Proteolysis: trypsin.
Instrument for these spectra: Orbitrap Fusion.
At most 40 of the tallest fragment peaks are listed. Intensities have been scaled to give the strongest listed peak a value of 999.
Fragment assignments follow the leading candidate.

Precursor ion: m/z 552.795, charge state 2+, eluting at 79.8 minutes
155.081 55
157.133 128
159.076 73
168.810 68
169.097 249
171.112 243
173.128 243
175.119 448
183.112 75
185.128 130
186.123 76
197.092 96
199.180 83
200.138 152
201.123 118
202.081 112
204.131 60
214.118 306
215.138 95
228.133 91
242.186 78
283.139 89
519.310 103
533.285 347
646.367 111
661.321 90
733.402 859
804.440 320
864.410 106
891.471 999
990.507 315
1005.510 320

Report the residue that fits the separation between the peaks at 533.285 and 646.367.
gap=113.082; residue=leucine or isoleucine (L/I); residue mass=113.084

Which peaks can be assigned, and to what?
159.076 = int SA; 173.128 = int SI-CO; 175.119 = y1; 183.112 = int SI-H2O; 186.123 = a2; 197.092 = b2-NH3; 200.138 = int IN-CO; 201.123 = int SI; 202.081 = int NS; 214.118 = b2; 228.133 = int IN; 283.139 = b3-H2O; 533.285 = y4; 646.367 = y5; 733.402 = y6; 804.440 = y7; 891.471 = y8; 1005.510 = y9

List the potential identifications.
VNSASINMLR (99%)

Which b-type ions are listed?
b2.